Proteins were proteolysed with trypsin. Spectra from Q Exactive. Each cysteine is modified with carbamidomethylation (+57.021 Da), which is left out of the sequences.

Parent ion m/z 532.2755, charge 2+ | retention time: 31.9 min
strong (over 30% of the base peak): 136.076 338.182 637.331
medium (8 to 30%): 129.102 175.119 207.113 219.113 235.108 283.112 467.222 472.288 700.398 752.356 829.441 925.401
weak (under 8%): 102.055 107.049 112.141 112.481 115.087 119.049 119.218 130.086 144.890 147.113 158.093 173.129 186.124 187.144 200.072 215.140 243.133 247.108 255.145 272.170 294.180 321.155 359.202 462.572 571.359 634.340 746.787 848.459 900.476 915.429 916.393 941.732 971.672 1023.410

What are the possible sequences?
YAEEVLSPR
Conf.: 0.99

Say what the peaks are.
E immonium: 102.055
Y immonium: 136.076
y1-NH3: 158.093
y1: 175.119
a2: 207.113
b2: 235.108
y2-NH3: 255.145
y2: 272.170
y3: 359.202
y4: 472.288
y5: 571.359
y6: 700.398
y7: 829.441
y8: 900.476

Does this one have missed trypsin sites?
Missed cleavages: none.

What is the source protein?
Lipoprotein (TPE_2465, S6A946, Treponema pedis), residues 63 to 71.